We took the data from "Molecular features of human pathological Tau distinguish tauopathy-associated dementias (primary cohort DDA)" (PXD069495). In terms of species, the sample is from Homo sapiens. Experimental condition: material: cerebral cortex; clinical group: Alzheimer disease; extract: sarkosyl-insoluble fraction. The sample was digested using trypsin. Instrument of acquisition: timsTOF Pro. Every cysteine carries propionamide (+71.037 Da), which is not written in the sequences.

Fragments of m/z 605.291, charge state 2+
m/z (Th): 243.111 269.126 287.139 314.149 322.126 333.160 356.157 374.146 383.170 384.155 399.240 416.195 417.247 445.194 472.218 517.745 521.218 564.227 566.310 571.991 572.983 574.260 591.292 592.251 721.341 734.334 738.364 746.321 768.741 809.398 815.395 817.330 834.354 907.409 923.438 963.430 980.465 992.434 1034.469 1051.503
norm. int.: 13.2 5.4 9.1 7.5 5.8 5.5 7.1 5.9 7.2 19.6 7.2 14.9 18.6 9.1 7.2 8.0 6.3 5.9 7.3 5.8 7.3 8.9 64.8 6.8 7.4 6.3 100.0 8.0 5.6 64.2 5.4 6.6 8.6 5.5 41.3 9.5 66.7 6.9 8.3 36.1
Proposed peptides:
1. SAAGNAFCQAAK - near certain, 99%
Modified residues: only the fixed ones | Chemical formula: C50H80N16O17S | Calculated mass: 1208.5608 Da | Bonds covered: 8 of 11 | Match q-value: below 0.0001 | Taxon: Homo sapiens | Cleavage: one end was not made by the enzyme | Stretches of unproven order: S1-A2, Q9-A10, A11-K12
Fragment matches:
- y6, 738.364
- y9, 980.465
- y5, 591.292
- y7, 809.398
- y8, 923.438
- y10, 1051.503
- b5-17, 384.155
- y4, 417.247
- internal AGN, 243.111
- y9-17, 963.430
- b4, 287.139
- y5-17, 574.260
- y10-17, 1034.469
- y10-17(2+), 517.745
- internal AAGN, 314.149
- y6-17, 721.341
- b6, 472.218
- b5-18, 383.170
- y4-18, 399.240
- b10, 992.434
- internal AFCQ, 521.218
- internal FC, 322.126
- b4-18, 269.126